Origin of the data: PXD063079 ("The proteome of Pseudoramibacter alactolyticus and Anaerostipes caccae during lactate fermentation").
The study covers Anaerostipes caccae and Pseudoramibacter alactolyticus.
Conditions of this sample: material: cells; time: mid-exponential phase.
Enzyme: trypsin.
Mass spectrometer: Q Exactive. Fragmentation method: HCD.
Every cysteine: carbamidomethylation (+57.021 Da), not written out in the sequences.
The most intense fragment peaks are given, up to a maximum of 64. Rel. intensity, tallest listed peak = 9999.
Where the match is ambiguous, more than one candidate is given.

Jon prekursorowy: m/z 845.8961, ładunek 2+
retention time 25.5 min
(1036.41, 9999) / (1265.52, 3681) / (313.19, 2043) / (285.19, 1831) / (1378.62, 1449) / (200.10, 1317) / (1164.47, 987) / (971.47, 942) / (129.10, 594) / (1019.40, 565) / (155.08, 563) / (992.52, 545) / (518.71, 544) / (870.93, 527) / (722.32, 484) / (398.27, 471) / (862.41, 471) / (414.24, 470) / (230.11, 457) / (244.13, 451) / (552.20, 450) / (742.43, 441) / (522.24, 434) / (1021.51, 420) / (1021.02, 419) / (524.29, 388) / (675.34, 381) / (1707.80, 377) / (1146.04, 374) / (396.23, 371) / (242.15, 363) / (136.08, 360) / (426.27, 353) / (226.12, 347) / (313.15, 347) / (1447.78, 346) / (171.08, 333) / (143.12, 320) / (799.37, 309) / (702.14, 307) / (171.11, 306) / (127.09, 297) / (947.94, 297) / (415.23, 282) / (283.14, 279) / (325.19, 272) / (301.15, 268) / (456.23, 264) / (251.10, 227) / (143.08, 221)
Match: AGAIITQPGCGLCCGR
Posterior probability: 90%
Mods: only the fixed ones
Calculated monoisotopic mass: 1689.7749 Da
Precursor error: +1.6 ppm
Share of listed intensity explained: 65%
Bond coverage: 6 of 15
Precursor neutral mass: 1689.778 Da
Residues the ladder does not order: A1-A3, P8-L12, C13-R16
Peak identities: {"127.09": "int(PG-CO)", "143.12": "int(GL-CO)", "155.08": "int(PG)", "171.11": "int(GL)", "200.10": "b3", "226.12": "int(QP)", "230.11": "int(TQ)", "242.15": "int(GAI)", "283.14": "int(QPG)", "285.19": "a4", "313.19": "b4", "398.27": "a5", "426.27": "b5", "518.71": "y9 2+", "552.20": "y4", "1019.40": "y9-NH3", "1036.41": "y9", "1164.47": "y10", "1265.52": "y11"}